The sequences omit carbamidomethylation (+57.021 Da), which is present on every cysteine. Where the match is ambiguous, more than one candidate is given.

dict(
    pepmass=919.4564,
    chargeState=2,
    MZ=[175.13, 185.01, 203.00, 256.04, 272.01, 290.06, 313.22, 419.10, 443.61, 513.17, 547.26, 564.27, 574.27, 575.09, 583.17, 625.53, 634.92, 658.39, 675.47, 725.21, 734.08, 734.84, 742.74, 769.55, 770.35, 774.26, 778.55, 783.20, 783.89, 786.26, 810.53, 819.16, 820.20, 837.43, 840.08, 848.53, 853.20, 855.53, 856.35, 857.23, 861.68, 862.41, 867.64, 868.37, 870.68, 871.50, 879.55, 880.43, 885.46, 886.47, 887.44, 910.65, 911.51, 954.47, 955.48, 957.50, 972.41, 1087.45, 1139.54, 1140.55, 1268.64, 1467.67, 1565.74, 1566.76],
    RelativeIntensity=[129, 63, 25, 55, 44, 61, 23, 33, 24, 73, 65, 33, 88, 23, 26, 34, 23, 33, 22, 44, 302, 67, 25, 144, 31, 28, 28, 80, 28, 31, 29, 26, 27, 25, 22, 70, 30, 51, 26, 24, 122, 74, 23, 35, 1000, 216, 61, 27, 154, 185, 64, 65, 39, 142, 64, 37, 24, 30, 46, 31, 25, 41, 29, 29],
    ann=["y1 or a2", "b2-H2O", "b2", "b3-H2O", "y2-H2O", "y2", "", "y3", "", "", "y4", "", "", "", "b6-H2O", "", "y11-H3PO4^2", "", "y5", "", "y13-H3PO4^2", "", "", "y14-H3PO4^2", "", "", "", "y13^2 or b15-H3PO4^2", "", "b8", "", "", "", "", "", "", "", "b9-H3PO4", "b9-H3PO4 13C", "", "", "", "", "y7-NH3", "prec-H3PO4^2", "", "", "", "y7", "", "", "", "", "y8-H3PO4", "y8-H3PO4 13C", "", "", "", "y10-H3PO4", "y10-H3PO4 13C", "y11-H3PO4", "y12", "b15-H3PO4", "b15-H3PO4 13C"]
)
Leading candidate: TTAPTEGKS[Phospho]PLKKEDR (confidence 98%)
Elemental formula: C74H129N22O30P | Calculated mass: 1836.8983 Da | Mass error: -0.0 ppm | Matched intensity: 61% | Cleavages seen: 8 of 15 | Organism: Homo sapiens | Precursor neutral mass: 1836.898 Da | Residues the ladder does not order: A3-P4, T5-K8, P10-L11, D15-R16

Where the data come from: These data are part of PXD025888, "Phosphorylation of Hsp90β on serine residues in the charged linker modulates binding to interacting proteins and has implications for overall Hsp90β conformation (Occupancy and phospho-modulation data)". Taxonomy: Homo sapiens. The mass spectrometer used for acquisition was Orbitrap Fusion. Fragment masses are of low resolution, good to about 0.5 m/z.